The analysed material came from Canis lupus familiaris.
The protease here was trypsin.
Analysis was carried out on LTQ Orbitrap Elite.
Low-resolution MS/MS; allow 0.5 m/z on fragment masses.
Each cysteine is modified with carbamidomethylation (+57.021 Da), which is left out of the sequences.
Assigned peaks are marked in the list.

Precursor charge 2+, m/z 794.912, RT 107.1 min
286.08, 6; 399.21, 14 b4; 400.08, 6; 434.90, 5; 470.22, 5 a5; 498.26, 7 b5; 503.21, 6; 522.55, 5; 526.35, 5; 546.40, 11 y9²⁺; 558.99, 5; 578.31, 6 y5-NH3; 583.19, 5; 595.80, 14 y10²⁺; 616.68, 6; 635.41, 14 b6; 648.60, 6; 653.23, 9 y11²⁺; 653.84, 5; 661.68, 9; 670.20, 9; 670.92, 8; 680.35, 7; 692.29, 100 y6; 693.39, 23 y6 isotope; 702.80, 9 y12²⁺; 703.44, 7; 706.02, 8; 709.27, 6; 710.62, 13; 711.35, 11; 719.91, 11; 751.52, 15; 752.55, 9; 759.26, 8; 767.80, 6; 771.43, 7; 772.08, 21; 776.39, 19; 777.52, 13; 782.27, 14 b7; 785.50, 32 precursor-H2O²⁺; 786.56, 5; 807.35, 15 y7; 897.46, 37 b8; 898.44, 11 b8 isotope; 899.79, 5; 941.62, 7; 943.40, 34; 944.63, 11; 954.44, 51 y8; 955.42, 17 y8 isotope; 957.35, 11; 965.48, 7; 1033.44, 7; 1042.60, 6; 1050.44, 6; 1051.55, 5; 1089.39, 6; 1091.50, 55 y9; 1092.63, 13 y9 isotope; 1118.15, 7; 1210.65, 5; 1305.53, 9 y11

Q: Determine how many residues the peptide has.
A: The peptide has 14 residues.

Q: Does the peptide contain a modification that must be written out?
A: Nope.

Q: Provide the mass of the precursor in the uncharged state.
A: 1587.809 Da; that is (m/z − 1.00728) times 2.

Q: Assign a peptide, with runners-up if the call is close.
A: {"AIVDVHFDPATTFR": 0.99}